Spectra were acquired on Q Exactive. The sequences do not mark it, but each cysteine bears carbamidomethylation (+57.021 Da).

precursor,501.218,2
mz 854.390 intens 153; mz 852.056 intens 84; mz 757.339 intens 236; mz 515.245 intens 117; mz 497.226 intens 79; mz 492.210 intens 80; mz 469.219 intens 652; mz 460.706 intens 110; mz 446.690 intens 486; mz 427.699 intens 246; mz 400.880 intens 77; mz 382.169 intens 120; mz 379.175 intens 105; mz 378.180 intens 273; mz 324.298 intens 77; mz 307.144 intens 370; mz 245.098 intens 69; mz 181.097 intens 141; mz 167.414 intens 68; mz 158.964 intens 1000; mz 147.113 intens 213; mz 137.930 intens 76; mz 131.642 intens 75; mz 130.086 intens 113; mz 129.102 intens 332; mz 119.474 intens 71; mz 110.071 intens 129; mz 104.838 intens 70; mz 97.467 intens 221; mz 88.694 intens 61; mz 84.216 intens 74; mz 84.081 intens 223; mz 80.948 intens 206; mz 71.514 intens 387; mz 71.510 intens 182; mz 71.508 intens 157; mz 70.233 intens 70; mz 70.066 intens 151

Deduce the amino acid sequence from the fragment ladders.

Precursor m/z 501.218 at 2+ works out to 1000.421 Da neutral mass.

For the y series, read from the C-terminus and start from water plus a proton (19.018):
y1 147.113: +128.095 = K
y2 307.144: +160.031 = C(+57.02)
y3 378.180: +71.036 = A
y4 515.245: +137.065 = H
y6 757.339: +242.094 = a gap consistent with N + Q
y7 854.390: +97.051 = P
Subtracting the last y ion from MH+: 147.04 = M(+15.99)

Putting the steps together: M(+15.99)P<242.094>HACK. This is not a full sequence.

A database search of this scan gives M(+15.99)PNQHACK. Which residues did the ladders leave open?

242.094 = NQ (calculated 242.102)
Peptide mass: 1000.422 Da (calculated).

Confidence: 0.99
Fragment matches:
mz,ion
469.219,precursor-CH4SO++
307.144,y2
129.102,y1-H2O
378.180,y3
427.699,y7++
757.339,y6
84.081,Imm-K-NH3
147.113,y1
854.390,y7
70.066,Imm-P
181.097,b2-CH4SO
110.071,Imm-H
515.245,y4
130.086,y1-NH3
379.175,y6++
492.210,precursor-H2O++
497.226,y4-H2O
245.098,b2